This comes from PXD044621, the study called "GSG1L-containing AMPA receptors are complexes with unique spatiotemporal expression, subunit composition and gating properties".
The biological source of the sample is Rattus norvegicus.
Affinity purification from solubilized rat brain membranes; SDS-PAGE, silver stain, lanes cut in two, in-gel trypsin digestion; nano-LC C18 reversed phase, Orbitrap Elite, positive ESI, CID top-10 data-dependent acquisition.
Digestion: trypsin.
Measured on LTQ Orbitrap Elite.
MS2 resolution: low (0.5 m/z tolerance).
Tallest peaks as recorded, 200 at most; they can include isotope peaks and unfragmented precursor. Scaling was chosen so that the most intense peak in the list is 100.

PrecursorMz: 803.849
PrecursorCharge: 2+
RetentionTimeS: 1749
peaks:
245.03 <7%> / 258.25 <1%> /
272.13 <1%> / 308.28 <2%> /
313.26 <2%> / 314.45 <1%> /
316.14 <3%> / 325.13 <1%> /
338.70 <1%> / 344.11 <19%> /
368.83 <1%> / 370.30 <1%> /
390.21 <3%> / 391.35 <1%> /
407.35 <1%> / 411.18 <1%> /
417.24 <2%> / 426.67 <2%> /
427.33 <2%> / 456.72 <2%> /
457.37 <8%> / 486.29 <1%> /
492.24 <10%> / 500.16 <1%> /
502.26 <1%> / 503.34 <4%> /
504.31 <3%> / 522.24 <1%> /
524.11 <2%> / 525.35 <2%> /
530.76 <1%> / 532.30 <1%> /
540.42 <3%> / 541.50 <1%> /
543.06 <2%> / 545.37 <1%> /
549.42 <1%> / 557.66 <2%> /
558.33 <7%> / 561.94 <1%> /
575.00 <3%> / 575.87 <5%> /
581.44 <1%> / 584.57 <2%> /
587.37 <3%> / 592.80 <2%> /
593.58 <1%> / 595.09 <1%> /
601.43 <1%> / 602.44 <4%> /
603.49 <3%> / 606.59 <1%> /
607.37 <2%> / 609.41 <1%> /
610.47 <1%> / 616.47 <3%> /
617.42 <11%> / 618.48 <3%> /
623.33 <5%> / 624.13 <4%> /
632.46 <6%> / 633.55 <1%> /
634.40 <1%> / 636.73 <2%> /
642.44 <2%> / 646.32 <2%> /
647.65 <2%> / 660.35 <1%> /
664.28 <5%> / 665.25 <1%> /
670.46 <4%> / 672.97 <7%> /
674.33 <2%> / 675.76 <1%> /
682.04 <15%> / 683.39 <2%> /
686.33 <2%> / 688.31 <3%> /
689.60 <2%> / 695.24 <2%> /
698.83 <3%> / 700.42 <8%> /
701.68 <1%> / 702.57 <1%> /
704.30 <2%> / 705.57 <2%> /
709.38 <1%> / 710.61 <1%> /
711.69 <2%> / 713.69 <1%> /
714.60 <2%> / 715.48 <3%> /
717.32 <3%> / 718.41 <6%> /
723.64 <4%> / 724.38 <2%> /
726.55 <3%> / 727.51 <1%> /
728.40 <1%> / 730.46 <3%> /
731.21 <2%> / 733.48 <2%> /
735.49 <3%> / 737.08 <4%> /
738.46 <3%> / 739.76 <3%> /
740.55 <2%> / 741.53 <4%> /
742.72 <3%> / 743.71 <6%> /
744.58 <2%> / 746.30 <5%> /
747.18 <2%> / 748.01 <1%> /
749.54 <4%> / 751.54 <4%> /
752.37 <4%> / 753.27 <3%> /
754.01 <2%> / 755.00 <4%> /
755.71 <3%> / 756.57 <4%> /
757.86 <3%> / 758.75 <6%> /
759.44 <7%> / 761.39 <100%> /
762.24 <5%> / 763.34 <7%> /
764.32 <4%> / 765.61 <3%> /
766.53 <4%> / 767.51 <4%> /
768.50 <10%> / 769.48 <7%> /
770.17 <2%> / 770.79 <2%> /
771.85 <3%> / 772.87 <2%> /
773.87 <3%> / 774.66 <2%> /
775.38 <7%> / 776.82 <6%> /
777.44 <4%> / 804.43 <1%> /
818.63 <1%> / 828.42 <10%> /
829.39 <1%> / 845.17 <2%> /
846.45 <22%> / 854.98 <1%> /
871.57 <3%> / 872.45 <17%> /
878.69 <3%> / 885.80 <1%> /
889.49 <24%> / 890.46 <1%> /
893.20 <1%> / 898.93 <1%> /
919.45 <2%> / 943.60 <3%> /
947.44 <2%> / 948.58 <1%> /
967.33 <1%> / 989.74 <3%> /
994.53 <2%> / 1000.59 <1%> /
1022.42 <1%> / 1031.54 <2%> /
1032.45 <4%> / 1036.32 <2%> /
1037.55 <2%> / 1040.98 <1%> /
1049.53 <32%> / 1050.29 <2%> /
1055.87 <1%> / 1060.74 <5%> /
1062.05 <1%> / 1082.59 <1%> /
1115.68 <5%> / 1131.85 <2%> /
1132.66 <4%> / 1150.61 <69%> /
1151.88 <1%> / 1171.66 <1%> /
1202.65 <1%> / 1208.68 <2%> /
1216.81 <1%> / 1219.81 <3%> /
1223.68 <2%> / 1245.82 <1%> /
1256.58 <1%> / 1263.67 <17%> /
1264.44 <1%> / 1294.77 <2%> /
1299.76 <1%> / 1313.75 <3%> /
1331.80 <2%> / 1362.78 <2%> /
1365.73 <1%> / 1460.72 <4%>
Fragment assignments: y4 at 492.24 | y5 +D at 607.37 | y6 +G at 664.28 | y7 +P at 761.39 | y8 +Q at 889.49 | y9 +C(+57.02) at 1049.53 | y10 +T at 1150.61 | y11 +I at 1263.67 | y12 +V at 1362.78 | y12^2 at 682.04 | b3 +DEV at 344.11 | b4 +I at 457.37 | b5 +T at 558.33 | b6 +C(+57.02) at 718.41 | b7 +Q at 846.45 | b8 +P at 943.60 | b10 +GD at 1115.68 | b13 +SEE at 1460.72 | y8-NH3 at 872.45 | y9-NH3 at 1032.45 | b5-H2O at 540.42 | b6-H2O at 700.42 | b7-H2O at 828.42 | a3 at 316.14 | b5-H2O isotope at 541.50 | y6 isotope at 665.25 | y7 isotope at 762.24 | y8 isotope at 890.46
Best candidate: DEVITC(+57.02)QPGDSEEK
Conf.: very high
Modified residues: carbamidomethylation on C6
Calculated monoisotopic mass: 1605.6828 Da
Explained intensity: 49%
Backbone bonds with an ion: 10 of 13
Organism: Rattus norvegicus